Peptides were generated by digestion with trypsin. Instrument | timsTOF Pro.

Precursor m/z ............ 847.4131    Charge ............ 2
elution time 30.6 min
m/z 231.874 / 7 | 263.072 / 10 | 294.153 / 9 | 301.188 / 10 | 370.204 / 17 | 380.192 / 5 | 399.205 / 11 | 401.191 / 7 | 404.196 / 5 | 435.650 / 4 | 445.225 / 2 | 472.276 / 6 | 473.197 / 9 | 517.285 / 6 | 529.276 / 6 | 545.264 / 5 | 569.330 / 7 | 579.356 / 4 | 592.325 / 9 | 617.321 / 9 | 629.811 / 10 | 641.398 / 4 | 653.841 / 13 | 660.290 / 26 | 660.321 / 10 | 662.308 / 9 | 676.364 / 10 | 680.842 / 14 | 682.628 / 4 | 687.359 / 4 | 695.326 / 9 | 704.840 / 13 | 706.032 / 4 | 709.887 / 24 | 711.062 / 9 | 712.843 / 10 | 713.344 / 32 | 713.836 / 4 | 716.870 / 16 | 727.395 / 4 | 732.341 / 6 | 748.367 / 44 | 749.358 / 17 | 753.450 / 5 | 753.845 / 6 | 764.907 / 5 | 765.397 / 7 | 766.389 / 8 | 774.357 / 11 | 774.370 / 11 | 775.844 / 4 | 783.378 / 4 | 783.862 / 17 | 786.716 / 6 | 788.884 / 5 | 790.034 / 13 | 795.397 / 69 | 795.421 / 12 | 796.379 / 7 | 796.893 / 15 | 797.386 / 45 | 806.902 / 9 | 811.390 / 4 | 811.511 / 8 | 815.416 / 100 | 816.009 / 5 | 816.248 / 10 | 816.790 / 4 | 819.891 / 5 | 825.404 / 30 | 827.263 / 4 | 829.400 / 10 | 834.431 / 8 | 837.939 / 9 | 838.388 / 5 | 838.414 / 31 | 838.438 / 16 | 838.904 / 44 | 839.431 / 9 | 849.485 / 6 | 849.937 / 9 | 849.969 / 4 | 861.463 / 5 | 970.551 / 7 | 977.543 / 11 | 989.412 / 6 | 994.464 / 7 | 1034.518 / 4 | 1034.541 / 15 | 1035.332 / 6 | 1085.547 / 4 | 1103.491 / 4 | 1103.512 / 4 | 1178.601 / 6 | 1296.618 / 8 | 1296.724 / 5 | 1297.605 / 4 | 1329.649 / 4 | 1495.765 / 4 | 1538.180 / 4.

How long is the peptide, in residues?
Its length is 15 residues.

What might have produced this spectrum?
{"TPAQFDAEELRAAM[Oxidation]K": "99%"}

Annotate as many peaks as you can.
815.416	parent-64^2
748.367	y13^2
838.904	parent-17^2
838.414	parent-18^2
660.290	b6
796.893	y14^2
1034.541	y9
774.357	b14^2
301.188	y3-64
629.811	b11^2
712.843	y12^2
592.325	y5
294.153	y2
1296.618	y11
989.412	b9
380.192	b4-18
545.264	b5
1329.649	b12

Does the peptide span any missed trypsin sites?
The missed-cleavage count is 1, with no cut after R11.